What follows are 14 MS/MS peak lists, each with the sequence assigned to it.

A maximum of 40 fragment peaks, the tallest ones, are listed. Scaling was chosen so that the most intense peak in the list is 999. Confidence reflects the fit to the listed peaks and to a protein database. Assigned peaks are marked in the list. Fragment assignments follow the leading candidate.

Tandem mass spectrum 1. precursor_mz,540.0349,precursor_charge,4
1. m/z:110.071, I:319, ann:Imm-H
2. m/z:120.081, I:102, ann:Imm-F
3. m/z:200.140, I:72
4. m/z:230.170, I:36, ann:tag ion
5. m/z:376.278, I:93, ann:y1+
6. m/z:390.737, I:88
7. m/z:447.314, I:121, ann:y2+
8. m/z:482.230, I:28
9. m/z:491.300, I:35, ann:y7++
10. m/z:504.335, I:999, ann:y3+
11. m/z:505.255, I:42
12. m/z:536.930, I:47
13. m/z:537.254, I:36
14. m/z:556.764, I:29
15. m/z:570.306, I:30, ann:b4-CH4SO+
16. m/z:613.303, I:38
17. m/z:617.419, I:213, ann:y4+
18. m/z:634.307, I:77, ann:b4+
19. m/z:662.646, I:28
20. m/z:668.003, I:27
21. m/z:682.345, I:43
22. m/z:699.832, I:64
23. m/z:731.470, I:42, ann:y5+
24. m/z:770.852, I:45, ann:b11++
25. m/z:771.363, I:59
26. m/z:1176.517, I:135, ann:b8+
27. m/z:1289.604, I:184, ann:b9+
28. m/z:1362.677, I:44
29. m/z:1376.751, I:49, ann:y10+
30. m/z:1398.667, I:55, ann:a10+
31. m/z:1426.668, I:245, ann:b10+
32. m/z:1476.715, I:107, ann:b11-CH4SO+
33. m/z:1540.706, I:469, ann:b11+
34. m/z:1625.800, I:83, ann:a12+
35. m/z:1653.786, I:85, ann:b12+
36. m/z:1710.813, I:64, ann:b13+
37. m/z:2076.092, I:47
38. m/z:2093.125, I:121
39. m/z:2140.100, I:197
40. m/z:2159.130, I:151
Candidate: [TMT6plex]-AGM[Oxidation]EFHEELHNLGAK[TMT6plex]
Posterior probability: 0.99

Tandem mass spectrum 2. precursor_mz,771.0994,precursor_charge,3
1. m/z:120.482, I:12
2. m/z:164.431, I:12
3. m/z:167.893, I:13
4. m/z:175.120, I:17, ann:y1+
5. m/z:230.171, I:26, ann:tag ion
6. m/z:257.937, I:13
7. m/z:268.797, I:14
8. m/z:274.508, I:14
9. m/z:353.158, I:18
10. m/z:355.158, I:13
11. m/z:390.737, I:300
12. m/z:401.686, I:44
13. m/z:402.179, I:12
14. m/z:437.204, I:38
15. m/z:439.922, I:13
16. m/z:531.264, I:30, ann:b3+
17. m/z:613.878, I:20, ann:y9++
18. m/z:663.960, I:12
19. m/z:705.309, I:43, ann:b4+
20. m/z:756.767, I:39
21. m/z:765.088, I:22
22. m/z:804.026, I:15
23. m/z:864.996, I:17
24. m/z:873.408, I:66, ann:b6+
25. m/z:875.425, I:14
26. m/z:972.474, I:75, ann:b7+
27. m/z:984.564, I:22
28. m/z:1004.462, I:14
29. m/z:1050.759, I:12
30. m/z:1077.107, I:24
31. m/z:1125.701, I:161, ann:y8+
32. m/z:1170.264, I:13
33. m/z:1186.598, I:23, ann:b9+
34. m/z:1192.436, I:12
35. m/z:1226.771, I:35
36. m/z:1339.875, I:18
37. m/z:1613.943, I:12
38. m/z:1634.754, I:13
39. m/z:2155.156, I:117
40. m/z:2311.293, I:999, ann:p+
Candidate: [TMT6plex]-DGEC[Propionamide]PAVITPSK[TMT6plex]PLAQR
Posterior probability: 0.90

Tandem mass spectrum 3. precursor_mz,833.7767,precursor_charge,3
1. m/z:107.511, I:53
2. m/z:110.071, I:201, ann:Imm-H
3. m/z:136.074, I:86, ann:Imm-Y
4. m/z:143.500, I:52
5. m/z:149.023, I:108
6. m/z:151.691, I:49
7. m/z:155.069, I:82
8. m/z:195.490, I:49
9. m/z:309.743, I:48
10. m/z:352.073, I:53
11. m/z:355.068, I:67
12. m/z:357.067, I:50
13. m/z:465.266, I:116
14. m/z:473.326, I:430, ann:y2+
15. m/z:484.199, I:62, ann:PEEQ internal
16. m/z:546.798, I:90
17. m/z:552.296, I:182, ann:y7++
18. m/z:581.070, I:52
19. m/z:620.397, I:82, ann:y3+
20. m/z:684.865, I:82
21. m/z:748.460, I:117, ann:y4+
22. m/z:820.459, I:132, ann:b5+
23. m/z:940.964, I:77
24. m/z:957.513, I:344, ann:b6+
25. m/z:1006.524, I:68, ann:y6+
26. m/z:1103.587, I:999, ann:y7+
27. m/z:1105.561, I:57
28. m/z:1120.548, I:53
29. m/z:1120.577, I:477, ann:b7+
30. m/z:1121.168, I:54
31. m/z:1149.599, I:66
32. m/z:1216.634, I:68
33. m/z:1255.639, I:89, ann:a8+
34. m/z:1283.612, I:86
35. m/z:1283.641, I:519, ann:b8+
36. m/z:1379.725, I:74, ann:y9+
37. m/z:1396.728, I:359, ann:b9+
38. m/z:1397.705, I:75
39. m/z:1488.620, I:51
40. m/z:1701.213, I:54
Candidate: [TMT6plex]-VLGFC[Propionamide]HYYLPEEQFPK[TMT6plex]
Posterior probability: 0.99

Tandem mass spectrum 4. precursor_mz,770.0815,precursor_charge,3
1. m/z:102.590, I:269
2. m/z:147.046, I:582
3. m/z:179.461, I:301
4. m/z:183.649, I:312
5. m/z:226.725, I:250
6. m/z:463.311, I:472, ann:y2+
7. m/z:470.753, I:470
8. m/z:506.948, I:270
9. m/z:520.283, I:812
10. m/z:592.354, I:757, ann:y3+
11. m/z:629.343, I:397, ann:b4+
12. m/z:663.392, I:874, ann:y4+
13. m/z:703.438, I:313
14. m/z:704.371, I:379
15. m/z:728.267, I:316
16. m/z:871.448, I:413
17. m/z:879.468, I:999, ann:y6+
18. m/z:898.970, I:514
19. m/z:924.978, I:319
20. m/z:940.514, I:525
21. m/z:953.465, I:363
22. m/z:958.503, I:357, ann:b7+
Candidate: [TMT6plex]-AQAELESVSTALSEAESK[TMT6plex]
Posterior probability: 0.90

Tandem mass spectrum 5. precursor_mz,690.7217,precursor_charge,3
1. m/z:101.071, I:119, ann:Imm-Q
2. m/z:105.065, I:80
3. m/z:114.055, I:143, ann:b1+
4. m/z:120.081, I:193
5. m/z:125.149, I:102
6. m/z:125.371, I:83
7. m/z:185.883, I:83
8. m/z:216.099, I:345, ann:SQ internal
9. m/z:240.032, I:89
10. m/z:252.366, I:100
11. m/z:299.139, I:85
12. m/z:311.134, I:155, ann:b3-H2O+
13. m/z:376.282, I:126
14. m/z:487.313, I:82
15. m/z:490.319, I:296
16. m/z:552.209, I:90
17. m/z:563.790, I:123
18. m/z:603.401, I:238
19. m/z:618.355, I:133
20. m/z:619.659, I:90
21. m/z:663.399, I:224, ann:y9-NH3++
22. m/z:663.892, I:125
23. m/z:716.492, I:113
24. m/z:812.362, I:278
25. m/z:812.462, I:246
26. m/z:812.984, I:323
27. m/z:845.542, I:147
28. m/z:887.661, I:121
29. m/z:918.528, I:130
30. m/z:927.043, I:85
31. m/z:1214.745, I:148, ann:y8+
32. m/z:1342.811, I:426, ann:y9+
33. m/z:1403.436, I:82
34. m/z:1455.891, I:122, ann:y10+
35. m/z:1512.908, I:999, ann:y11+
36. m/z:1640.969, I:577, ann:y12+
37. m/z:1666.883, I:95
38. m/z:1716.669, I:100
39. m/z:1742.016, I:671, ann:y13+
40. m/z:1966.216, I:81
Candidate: [Acetyl]-ASQTQGIQQLLQAEK[TMT6plex]R
Posterior probability: 0.90

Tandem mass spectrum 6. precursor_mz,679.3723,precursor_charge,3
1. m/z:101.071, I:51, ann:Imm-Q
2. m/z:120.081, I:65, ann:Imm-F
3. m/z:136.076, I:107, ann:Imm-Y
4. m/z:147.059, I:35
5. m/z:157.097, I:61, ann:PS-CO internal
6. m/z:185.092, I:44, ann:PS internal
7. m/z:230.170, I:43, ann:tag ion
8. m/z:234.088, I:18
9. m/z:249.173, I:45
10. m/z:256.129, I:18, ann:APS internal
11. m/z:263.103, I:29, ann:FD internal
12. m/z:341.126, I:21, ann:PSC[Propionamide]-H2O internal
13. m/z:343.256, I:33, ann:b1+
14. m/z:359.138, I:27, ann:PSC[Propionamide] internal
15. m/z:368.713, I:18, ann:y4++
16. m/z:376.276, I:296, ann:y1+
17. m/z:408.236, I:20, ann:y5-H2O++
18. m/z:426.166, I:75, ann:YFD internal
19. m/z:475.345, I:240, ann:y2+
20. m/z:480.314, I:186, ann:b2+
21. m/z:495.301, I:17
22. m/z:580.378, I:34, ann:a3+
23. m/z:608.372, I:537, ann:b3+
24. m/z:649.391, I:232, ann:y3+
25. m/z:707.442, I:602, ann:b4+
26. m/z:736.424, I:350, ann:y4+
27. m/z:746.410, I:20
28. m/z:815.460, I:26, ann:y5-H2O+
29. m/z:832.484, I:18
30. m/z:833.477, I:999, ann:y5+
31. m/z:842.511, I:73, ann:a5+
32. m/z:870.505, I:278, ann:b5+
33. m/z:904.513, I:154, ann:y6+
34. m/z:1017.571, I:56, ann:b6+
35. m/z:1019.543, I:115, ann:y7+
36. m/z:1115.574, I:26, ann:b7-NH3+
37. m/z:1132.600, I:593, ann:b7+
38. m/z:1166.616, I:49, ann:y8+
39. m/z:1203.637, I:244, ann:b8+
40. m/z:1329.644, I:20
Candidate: [TMT6plex]-LHQVYFDAPSC[Propionamide]VK[TMT6plex]
Posterior probability: 0.99

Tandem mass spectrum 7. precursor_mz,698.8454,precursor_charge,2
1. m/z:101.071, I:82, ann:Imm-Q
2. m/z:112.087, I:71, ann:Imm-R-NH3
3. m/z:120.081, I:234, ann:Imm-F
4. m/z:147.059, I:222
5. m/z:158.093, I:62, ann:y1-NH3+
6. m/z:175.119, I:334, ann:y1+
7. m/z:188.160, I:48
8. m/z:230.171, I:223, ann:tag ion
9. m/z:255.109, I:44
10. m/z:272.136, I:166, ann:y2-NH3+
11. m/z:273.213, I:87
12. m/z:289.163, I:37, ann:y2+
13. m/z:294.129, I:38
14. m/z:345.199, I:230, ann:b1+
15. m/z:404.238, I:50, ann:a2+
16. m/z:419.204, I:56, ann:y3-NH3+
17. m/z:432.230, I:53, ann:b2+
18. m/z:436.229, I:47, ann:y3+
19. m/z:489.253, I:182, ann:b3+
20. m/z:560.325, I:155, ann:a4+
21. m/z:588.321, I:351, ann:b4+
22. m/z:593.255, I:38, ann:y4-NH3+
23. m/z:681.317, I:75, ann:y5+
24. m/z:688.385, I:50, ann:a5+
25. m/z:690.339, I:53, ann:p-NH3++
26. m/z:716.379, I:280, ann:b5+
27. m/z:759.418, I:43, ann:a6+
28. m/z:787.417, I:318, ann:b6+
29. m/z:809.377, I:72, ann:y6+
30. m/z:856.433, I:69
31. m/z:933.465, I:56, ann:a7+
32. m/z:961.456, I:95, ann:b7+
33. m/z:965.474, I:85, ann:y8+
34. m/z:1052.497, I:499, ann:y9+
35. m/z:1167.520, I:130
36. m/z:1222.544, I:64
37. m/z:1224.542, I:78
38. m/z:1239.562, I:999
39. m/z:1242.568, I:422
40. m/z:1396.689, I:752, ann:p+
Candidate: [TMT6plex]-DSGVQAC[Propionamide]FNR
Posterior probability: 0.99

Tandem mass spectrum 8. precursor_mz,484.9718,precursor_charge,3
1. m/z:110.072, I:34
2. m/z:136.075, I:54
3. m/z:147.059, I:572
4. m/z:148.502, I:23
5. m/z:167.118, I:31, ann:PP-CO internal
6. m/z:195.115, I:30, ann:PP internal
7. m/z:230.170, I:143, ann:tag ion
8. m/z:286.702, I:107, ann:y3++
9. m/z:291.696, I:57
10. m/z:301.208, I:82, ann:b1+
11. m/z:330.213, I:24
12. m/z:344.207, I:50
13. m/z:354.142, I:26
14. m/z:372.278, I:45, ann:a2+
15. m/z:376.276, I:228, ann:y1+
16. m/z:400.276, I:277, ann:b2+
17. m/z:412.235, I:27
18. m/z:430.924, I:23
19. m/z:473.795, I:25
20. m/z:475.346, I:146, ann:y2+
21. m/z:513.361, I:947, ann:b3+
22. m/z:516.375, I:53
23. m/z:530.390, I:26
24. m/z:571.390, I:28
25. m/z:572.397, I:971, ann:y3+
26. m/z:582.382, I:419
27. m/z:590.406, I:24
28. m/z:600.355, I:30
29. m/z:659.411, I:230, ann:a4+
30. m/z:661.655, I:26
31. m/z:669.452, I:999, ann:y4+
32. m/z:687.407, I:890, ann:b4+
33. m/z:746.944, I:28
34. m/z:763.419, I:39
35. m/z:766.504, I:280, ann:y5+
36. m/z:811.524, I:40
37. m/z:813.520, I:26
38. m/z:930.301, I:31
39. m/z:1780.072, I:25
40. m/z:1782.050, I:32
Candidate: [TMT6plex]-AVLC[Propionamide]PPPVK[TMT6plex]
Posterior probability: 0.99

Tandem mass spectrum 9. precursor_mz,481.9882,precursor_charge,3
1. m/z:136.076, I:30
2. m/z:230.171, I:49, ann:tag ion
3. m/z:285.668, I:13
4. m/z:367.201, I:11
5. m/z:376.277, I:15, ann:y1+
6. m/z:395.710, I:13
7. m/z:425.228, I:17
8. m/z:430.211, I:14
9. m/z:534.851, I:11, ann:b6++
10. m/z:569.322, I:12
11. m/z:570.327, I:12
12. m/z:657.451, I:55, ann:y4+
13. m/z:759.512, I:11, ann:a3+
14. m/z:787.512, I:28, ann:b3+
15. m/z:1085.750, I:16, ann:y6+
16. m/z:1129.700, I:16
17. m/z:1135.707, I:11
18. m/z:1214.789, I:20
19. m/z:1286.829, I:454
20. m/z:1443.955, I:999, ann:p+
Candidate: [TMT6plex]-EAK[TMT6plex]PALK[TMT6plex]
Posterior probability: 0.90

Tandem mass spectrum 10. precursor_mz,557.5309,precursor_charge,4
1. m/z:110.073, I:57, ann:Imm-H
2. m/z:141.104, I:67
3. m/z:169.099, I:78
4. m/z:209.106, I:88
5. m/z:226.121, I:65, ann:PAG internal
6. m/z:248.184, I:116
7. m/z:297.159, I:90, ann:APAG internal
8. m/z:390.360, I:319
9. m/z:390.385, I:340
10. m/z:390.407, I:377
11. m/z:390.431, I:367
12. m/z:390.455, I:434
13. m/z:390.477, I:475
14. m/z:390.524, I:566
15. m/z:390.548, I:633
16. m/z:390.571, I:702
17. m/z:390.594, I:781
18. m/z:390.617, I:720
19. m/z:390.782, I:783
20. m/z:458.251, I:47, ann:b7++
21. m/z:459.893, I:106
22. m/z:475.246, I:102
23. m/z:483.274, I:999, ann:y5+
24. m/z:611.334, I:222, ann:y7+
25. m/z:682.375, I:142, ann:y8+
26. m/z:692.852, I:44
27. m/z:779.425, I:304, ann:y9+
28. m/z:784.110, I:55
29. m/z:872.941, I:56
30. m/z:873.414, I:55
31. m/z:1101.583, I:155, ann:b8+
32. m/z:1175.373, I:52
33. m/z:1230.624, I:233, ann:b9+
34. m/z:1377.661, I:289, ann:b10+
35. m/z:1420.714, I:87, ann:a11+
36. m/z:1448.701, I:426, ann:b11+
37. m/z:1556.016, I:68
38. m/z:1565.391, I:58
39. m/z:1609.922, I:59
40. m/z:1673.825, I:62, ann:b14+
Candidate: [TMT6plex]-HAAYSVGWEM[Oxidation]APAGAPGPGR
Posterior probability: 0.90

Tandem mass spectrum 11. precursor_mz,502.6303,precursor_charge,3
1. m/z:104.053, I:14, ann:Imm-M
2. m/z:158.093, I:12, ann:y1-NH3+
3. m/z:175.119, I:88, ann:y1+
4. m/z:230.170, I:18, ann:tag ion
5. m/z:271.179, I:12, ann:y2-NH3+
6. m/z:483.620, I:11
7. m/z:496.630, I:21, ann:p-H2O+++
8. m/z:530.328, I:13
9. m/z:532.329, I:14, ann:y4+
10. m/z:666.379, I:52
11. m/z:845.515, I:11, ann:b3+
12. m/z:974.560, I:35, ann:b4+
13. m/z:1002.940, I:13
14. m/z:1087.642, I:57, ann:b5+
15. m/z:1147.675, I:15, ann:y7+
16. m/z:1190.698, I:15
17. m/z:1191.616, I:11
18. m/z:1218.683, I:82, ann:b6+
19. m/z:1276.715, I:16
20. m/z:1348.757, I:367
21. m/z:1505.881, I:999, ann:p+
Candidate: [TMT6plex]-EK[TMT6plex]EELMLR
Posterior probability: 0.98

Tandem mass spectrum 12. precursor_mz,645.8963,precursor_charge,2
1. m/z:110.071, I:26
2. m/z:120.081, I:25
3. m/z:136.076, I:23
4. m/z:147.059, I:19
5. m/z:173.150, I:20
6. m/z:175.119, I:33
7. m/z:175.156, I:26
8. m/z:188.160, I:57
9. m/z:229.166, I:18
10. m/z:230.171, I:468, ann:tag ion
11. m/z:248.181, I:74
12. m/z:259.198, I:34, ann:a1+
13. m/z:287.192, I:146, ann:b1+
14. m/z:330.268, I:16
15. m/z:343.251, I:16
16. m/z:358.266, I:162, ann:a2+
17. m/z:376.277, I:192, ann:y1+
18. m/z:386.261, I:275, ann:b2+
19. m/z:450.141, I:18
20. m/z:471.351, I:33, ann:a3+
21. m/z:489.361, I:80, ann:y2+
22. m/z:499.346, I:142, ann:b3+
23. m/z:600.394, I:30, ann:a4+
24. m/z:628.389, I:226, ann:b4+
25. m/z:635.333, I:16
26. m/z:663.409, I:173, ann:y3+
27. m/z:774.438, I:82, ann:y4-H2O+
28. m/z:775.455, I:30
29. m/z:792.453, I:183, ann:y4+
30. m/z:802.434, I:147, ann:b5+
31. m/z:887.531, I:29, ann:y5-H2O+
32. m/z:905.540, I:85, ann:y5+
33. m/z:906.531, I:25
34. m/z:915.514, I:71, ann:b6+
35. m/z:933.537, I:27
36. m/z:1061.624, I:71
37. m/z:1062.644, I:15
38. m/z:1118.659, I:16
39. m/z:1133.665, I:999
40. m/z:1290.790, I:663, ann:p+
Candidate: [TMT6plex]-GVIEC[Propionamide]LK[TMT6plex]
Posterior probability: 0.99

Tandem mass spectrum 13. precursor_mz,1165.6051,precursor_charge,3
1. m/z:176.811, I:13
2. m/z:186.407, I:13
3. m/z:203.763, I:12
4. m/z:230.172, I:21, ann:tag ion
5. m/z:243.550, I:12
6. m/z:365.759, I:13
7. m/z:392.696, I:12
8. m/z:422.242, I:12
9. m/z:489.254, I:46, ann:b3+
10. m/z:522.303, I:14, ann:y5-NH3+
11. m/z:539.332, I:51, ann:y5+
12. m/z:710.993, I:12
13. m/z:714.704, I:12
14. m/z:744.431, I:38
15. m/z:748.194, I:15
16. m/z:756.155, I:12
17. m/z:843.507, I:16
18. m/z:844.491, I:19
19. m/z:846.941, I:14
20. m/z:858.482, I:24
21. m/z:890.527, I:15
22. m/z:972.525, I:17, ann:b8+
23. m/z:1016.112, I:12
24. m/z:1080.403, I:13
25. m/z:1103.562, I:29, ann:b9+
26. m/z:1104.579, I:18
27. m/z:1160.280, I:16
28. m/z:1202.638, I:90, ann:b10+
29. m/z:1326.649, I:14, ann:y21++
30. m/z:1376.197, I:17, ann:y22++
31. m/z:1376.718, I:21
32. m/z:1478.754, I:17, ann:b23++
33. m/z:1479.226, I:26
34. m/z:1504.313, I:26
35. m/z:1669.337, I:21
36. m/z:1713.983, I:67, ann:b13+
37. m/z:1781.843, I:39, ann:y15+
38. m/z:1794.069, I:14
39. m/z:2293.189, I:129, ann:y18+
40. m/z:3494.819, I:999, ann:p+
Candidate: [TMT6plex]-SGDAAIVEMVPGK[TMT6plex]PMC[Propionamide]VESFSQYPPLGR
Posterior probability: 0.90

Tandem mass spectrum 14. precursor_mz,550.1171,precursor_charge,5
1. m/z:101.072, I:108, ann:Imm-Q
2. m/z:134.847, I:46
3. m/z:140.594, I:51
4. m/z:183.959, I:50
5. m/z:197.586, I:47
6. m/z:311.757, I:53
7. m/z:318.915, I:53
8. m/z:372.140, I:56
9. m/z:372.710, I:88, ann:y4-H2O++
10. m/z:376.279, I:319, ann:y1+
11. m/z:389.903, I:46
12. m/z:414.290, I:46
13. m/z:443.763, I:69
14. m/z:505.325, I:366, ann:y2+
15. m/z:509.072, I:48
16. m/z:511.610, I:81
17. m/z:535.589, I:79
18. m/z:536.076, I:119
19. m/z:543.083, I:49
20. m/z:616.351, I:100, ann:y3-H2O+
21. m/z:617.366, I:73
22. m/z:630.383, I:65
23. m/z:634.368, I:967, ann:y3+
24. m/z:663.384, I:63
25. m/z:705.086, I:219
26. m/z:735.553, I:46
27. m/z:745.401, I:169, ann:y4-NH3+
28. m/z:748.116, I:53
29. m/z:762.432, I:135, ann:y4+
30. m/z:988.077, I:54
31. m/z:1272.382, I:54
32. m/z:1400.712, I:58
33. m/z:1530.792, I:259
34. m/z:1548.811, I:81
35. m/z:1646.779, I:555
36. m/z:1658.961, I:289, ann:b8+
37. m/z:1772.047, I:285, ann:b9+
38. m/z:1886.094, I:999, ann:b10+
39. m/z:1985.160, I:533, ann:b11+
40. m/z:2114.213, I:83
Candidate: [TMT6plex]-K[TMT6plex]HEDFDK[TMT6plex]AINVQEEK[TMT6plex]
Posterior probability: 0.99

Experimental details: Sample from Mus musculus. Cleavage enzyme: trypsin. Instrument for these spectra: LTQ Orbitrap Velos. These are deconvoluted peaks, so an ion of higher charge, the precursor included, can appear at its 1+ m/z.